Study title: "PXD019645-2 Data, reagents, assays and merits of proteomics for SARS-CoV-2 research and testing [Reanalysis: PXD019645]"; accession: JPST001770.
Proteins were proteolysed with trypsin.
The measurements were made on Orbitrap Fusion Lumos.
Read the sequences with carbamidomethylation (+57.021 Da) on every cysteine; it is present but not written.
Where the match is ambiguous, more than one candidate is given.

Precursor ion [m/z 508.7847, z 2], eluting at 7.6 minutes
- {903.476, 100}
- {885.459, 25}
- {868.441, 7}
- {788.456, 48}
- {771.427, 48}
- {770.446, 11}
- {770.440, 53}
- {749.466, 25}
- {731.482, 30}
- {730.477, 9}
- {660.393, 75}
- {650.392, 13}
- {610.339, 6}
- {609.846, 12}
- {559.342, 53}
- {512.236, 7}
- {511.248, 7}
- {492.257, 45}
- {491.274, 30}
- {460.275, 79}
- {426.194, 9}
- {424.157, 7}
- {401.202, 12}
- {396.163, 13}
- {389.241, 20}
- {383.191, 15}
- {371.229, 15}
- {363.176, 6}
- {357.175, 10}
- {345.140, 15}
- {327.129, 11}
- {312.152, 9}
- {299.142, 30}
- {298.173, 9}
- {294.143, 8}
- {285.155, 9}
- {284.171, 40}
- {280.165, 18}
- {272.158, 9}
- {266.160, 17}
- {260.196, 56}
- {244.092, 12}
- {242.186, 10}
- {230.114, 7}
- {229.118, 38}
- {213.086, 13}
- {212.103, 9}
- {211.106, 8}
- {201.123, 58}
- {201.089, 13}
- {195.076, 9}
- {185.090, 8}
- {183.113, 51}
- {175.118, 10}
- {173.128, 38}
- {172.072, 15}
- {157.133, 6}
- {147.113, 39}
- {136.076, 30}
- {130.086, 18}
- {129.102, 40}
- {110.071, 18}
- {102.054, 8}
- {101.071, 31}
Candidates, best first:
#1 LDQTVAELK [0.99]
PTMs: none
Elemental formula: C44H77N11O16
Precursor error: -0.1 ppm
Explained intensity: 60%
Backbone bonds with an ion: 8 of 8
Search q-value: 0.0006
Observed mass: 1015.555 Da
Order taken from the database: none
Fragment annotation:
- {903.476, 100} "y8"
- {885.459, 25} "y8-H2O"
- {868.441, 7} "unknown"
- {788.456, 48} "y7"
- {771.427, 48} "y7-NH3"
- {770.446, 11} "unknown"
- {770.440, 53} "y7-H2O"
- {749.466, 25} "unknown"
- {731.482, 30} "unknown"
- {730.477, 9} "unknown"
- {660.393, 75} "y6"
- {650.392, 13} "unknown"
- {610.339, 6} "unknown"
- {609.846, 12} "unknown"
- {559.342, 53} "y5"
- {512.236, 7} "unknown"
- {511.248, 7} "unknown"
- {492.257, 45} "unknown"
- {491.274, 30} "unknown"
- {460.275, 79} "y4"
- {426.194, 9} "unknown"
- {424.157, 7} "unknown"
- {401.202, 12} "int. TVAE"
- {396.163, 13} "unknown"
- {389.241, 20} "y3"
- {383.191, 15} "unknown"
- {371.229, 15} "y3-H2O"
- {363.176, 6} "unknown"
- {357.175, 10} "b3"
- {345.140, 15} "int. DQT"
- {327.129, 11} "int. DQT-H2O"
- {312.152, 9} "unknown"
- {299.142, 30} "unknown"
- {298.173, 9} "unknown"
- {294.143, 8} "unknown"
- {285.155, 9} "unknown"
- {284.171, 40} "unknown"
- {280.165, 18} "unknown"
- {272.158, 9} "int. TVA"
- {266.160, 17} "unknown"
- {260.196, 56} "y2"
- {244.092, 12} "int. DQ"
- {242.186, 10} "y2-H2O"
- {230.114, 7} "int. QT"
- {229.118, 38} "b2"
- {213.086, 13} "unknown"
- {212.103, 9} "int. QT-H2O"
- {211.106, 8} "b2-H2O"
- {201.123, 58} "a2"
- {201.089, 13} "unknown"
- {195.076, 9} "unknown"
- {185.090, 8} "unknown"
- {183.113, 51} "unknown"
- {175.118, 10} "unknown"
- {173.128, 38} "unknown"
- {172.072, 15} "unknown"
- {157.133, 6} "unknown"
- {147.113, 39} "y1"
- {136.076, 30} "unknown"
- {130.086, 18} "y1-NH3"
- {129.102, 40} "y1-H2O"
- {110.071, 18} "unknown"
- {102.054, 8} "imm E"
- {101.071, 31} "imm Q"